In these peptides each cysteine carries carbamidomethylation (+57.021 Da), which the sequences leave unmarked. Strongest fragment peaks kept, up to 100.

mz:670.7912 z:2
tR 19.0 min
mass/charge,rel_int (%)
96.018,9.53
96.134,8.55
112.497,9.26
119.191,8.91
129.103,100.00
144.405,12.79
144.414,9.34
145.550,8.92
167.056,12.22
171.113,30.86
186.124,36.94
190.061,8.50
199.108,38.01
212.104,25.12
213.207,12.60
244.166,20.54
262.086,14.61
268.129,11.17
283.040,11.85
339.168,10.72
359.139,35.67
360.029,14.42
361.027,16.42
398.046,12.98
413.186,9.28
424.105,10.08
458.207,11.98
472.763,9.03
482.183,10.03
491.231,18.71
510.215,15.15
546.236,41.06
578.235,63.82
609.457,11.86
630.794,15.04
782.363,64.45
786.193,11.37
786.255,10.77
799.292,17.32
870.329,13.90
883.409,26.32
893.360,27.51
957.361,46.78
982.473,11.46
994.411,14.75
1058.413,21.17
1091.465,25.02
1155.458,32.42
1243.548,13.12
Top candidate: GKPTSACEMM[+15.9949]GR - 0.50; alternatively GKPTSACEM[+15.9949]MGR - 0.50
The doubt is over which residue is modified.
Peak annotations, taking the likeliest candidate:
* 578.235 = y(10)++
* 957.361 = y(8)
* 546.236 = y(10)-CH4SO++
* 186.124 = b(2)
* 1155.458 = y(10)
* 893.360 = y(8)-CH4SO
* 1091.465 = y(10)-CH4SO
* 1058.413 = y(9)
* 799.292 = y(6)
* 510.215 = y(4)
* 994.411 = y(9)-CH4SO
* 870.329 = y(7)

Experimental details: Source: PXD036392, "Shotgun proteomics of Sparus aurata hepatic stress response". The sample was sourced from Sparus aurata. Digestion enzyme: trypsin. For these measurements the instrument was Q Exactive.